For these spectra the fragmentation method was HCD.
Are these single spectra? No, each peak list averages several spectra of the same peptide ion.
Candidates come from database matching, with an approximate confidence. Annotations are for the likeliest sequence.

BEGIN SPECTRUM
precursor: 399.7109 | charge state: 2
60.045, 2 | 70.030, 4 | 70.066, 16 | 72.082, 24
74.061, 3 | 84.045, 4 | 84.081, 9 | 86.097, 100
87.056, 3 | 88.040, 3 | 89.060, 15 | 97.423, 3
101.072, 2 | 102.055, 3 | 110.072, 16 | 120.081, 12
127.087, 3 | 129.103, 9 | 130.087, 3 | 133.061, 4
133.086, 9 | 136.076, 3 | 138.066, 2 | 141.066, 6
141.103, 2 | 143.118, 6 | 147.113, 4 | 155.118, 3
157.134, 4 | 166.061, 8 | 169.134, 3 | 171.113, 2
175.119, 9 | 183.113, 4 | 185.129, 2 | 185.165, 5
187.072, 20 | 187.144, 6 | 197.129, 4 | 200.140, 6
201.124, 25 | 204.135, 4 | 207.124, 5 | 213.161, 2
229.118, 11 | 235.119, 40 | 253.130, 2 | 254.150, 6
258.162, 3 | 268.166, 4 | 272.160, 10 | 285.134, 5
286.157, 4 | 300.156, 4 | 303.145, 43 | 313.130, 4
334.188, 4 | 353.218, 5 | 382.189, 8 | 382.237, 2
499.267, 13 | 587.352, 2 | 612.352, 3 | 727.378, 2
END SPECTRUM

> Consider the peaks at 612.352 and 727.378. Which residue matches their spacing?
For a gap of 115.026, the match is asparagine (N) with deamidation, with residue mass 115.027.

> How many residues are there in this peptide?
7 residues in total.

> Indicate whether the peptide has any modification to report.
Yes, as follows: deamidation on N2.

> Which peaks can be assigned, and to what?
  303.145 y2 +HF
  499.267 y4 +VP
  612.352 y5 +L
  727.378 y6 +N[Deamidated]
  187.072 b2 +AN[Deamidated]
  300.156 b3 +L
  285.134 y2-H2O
  382.189 y3-H2O
  272.160 a3
  169.134 VP-CO internal
  185.165 LV-CO internal
  197.129 VP internal
  201.124 N[Deamidated]L-CO internal
  207.124 PH-CO internal
  213.161 LV internal
  229.118 N[Deamidated]L internal
  235.119 PH internal
  334.188 VPH internal
  70.066 immonium P
  72.082 immonium V
  86.097 immonium L/I
  110.072 immonium H
  120.081 immonium F

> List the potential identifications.
- AN[Deamidated]LVPHF 99%